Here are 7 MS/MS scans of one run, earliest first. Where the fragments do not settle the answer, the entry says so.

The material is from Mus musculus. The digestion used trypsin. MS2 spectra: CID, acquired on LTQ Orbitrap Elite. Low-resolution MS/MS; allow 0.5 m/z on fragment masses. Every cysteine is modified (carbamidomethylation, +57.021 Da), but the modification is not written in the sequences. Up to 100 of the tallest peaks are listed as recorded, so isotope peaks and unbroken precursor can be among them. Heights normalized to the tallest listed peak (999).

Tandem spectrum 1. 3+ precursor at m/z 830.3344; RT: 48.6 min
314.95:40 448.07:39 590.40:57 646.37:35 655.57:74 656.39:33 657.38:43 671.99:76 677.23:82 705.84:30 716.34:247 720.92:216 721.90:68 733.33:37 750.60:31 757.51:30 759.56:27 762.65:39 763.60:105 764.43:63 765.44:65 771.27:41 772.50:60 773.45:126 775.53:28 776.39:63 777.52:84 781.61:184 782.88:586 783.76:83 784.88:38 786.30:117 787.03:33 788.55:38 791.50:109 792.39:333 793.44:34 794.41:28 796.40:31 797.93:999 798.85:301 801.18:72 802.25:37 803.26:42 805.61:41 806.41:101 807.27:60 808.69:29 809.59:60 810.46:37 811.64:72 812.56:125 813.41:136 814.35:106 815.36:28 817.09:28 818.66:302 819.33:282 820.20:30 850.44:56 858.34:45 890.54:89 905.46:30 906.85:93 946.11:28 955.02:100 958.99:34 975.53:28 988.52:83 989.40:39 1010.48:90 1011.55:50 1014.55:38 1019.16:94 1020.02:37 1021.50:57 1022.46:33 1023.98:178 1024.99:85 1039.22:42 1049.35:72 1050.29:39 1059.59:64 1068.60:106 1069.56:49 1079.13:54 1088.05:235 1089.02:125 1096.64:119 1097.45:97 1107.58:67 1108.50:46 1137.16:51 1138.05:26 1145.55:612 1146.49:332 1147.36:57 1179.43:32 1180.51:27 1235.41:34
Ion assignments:
677.23  y7
720.92  y13²⁺
797.93  p-H3PO4³⁺
806.41  y8
807.27  y8+i
850.44  y15²⁺
906.85  b16²⁺
955.02  b18-H2O²⁺
988.52  y17²⁺
1010.48  y19-H3PO4²⁺
1023.98  y18²⁺
1049.35  b10
1050.29  b10+i
1059.59  y19²⁺
1088.05  y20²⁺
1096.64  y21-H3PO4²⁺
1145.55  y21²⁺
Call: AQDGAAM(ox)EMQPLKS(ph)EEGGDGDEK (55%) or AQDGAAMEM(ox)QPLKS(ph)EEGGDGDEK (40%)
Source protein: Plasma membrane calcium-transporting ATPase 1 (Atp2b1, G5E829) | Location: 325-347 | Organism: Mus musculus

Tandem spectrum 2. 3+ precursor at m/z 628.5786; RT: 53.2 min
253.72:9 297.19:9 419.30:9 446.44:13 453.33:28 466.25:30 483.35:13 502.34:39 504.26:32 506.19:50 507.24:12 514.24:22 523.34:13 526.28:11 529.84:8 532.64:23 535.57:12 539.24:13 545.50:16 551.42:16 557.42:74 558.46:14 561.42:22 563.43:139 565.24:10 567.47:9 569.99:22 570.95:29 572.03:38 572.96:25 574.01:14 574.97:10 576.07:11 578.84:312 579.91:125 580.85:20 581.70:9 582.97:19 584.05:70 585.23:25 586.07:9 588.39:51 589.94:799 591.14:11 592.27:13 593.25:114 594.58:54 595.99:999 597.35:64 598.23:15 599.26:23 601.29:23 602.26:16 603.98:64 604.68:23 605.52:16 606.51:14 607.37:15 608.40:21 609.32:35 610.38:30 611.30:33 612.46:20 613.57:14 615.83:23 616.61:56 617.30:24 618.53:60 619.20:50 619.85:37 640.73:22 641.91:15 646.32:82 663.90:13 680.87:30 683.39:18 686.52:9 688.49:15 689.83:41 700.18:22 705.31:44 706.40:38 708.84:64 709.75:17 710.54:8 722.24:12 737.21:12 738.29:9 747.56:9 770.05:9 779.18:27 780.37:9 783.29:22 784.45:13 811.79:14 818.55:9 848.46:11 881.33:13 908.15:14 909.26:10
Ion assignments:
502.34  y9²⁺
504.26  b10-H3PO4²⁺
506.19  y4
507.24  y4+i
514.24  b5
532.64  b11-H3PO4²⁺
593.25  y5
595.99  p-H3PO4³⁺
597.35  b12-H3PO4²⁺
601.29  b6
640.73  b13-H3PO4²⁺
646.32  b12²⁺
783.29  b8-H3PO4
784.45  b8-H3PO4+i
Call: THSTSSS(ph)IGS(ph)GESPFSR (40%) or THSTSS(ph)SIGS(ph)GESPFSR (35%) or THSTS(ph)SSIGS(ph)GESPFSR (10%) or THS(ph)TSSSIGS(ph)GESPFSR (10%)
Source protein: Protein NDRG3 (Ndrg3, Q9QYF9) | Location: 329-345 | Organism: Mus musculus

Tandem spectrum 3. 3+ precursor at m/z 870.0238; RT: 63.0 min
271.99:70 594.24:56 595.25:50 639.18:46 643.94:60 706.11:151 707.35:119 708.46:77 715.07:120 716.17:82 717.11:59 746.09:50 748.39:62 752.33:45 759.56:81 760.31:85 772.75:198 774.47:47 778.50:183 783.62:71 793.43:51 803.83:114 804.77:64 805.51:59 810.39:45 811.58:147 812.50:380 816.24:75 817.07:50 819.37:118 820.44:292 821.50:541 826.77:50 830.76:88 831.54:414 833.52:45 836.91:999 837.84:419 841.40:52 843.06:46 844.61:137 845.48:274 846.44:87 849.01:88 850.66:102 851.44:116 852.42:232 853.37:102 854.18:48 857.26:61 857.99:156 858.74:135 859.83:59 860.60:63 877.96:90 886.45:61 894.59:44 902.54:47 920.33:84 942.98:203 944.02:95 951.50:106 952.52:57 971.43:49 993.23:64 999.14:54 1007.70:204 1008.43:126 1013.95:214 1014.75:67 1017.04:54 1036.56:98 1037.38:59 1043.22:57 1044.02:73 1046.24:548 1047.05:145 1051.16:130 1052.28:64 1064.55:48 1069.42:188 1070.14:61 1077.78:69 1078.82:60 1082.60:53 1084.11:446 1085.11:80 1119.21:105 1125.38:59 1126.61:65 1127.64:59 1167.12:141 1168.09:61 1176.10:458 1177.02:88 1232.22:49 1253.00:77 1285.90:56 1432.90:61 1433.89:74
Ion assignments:
594.24  b7
706.11  y6
819.37  y7
877.96  y15-H2O²⁺
920.33  y8
951.50  y16²⁺
1007.70  b19-H2O²⁺ or y17²⁺
1167.12  y21-H2O²⁺
1176.10  y21²⁺
Call: GSLPPAALESSDS(ph)T(ph)NTTIEDEDAK (15%) or GSLPPAALESSDS(ph)TNT(ph)TIEDEDAK (15%) or GSLPPAALESS(ph)DS(ph)TNTTIEDEDAK (10%) or GSLPPAALES(ph)SDS(ph)TNTTIEDEDAK (10%)

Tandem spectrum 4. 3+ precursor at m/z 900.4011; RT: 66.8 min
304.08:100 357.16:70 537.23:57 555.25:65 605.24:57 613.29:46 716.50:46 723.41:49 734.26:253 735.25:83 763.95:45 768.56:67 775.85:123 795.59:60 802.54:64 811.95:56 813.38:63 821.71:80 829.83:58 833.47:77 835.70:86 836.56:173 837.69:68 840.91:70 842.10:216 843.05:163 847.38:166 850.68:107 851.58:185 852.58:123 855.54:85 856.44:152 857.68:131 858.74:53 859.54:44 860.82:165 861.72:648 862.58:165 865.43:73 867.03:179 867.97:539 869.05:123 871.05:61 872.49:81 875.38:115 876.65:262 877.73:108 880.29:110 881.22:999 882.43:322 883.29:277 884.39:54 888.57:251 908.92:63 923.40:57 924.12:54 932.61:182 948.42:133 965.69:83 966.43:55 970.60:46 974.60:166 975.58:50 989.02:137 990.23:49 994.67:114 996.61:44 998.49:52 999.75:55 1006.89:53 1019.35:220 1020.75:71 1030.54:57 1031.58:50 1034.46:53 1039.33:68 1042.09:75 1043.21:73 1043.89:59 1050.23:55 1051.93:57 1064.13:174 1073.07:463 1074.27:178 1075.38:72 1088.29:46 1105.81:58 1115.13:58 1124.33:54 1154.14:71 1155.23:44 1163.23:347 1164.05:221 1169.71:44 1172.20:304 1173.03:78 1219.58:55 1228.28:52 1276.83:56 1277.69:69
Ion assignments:
357.16  b3
537.23  b5-H2O
555.25  b5
605.24  y5
723.41  b7
734.26  y6
735.25  y6+i
836.56  b8
837.69  b8+i
847.38  y7
876.65  b16²⁺
932.61  y16²⁺
948.42  y8
974.60  b18-H2O²⁺
989.02  y17²⁺
1034.46  b10-H3PO4
1064.13  y19-H2O²⁺
1073.07  y19²⁺
1163.23  y10 or y21-H2O²⁺
1172.20  y21²⁺
Call: ENIPTPALES(ph)TESSNTTIEDEDVK (35%) or ENIPTPALEST(ph)ESSNTTIEDEDVK (30%) or ENIPTPALESTES(ph)SNTTIEDEDVK (25%) or ENIPTPALESTESS(ph)NTTIEDEDVK (10%)
Source protein: Calcium/calmodulin-dependent protein kinase II, delta (Camk2d, F6RWZ9) | Location: 12-35 | Organism: Mus musculus

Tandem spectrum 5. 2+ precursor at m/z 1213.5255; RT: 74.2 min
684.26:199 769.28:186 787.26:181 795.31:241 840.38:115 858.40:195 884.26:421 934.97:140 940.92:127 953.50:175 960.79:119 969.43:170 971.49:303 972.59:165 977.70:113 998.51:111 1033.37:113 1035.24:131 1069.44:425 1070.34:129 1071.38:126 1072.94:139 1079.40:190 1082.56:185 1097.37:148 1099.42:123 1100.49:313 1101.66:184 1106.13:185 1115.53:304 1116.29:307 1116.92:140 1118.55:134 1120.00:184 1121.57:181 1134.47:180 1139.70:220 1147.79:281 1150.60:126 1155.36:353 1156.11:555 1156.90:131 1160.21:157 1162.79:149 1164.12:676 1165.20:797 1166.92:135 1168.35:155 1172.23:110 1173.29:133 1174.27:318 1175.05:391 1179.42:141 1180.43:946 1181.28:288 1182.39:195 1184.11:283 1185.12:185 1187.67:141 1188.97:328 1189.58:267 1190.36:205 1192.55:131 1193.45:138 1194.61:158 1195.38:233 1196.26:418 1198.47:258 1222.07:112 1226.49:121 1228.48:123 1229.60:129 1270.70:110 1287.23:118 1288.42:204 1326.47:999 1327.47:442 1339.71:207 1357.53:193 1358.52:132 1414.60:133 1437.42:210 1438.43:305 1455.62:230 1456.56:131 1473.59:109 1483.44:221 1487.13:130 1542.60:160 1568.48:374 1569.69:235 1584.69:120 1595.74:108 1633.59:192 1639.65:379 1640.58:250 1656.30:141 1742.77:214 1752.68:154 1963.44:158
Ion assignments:
684.26  y6
769.28  b8-H2O
787.26  b8
840.38  b9-H2O
858.40  b9
884.26  y8
953.50  b10-H2O
971.49  b10
972.59  b10+i
1069.44  y10
1070.34  y10+i
1082.56  b11-H2O
1100.49  b11 or y11-H3PO4
1121.57  y22²⁺
1164.12  p-H3PO4²⁺
1180.43  y11-H2O
1181.28  y11-H2O+i
1198.47  y11
1228.48  y13-H3PO4 or b13
1326.47  y13
1327.47  y13+i
1357.53  y14-H3PO4 or b14
1414.60  b15
1455.62  y14
1456.56  y14+i
1542.60  b16
1568.48  y15
1595.74  b17-H2O
1639.65  y16
1640.58  y16+i
1742.77  b18
1752.68  y17
Call: LAGDMGELALEGAEGQAEGST(ph)PDK (60%) or LAGDMGELALEGAEGQAEGS(ph)TPDK (40%)
Source protein: cAMP-dependent protein kinase inhibitor gamma (Pkig, O70139) | Location: 38-61 | Organism: Mus musculus

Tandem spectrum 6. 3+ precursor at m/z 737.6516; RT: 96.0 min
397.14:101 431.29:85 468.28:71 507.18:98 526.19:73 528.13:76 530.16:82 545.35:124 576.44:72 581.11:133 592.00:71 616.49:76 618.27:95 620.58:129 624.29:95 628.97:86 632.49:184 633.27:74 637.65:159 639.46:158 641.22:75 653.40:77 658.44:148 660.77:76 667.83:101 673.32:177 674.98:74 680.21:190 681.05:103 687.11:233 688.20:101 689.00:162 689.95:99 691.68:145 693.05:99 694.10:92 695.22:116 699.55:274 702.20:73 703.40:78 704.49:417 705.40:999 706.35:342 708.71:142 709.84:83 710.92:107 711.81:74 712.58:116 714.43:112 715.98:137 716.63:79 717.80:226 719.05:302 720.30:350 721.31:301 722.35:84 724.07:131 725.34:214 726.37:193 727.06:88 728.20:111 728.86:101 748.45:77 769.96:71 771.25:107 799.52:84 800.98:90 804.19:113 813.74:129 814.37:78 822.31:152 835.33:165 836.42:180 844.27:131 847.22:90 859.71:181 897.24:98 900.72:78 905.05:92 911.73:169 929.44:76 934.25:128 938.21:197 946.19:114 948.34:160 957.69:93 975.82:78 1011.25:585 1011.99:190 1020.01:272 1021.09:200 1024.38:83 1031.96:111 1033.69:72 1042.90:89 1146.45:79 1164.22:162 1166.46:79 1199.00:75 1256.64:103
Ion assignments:
632.49  b12²⁺
639.46  y10²⁺
689.00  b13²⁺
835.33  y6
911.73  b17²⁺
948.34  y7
1020.01  y17²⁺
1146.45  y9-H2O
Call: TAFDDAIAELDTLNEDSY(ph)K (85%) or TAFDDAIAELDTLNEDS(ph)YK (15%)
Mass error: +1.2 ppm | Bond coverage: 5 of 18 | Source protein: 14-3-3 protein gamma (Ywhag, P61982) | Location: 199-217 | Organism: Mus musculus

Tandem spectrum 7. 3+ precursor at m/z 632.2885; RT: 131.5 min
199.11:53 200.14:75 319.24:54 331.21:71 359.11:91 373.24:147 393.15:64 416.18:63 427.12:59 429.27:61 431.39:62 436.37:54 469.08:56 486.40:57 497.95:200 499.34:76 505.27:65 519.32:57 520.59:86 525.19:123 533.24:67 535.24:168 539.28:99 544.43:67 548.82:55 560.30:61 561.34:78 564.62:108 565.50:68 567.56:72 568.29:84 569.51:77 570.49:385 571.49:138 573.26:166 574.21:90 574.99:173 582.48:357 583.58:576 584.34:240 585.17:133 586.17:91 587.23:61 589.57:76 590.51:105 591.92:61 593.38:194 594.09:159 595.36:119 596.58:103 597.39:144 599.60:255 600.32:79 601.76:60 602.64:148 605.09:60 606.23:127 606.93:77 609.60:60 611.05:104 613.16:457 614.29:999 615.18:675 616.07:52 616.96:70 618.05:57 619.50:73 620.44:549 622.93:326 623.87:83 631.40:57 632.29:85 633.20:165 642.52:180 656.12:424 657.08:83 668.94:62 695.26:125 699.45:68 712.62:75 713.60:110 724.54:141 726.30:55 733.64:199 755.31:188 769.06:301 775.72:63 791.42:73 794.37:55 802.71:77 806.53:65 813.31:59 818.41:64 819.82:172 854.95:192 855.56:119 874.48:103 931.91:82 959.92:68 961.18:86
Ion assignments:
331.21  y3
359.11  b4
497.95  y4
535.24  b11²⁺
570.49  y17³⁺ or b12²⁺
590.51  y12²⁺
599.60  p-H3PO4³⁺
613.16  y18³⁺
620.44  b13²⁺
656.12  y6
657.08  y6+i
668.94  y13²⁺
733.64  b16-H3PO4²⁺ or y14²⁺
755.31  y7
769.06  y15²⁺
819.82  y16²⁺
854.95  y17²⁺
Call: GEATAERPGEAAVASS(ph)PSK (80%) or GEATAERPGEAAVASSPS(ph)K (15%)
Source protein: Myristoylated alanine-rich C-kinase substrate (Marcks, P26645) | Location: 12-30 | Organism: Mus musculus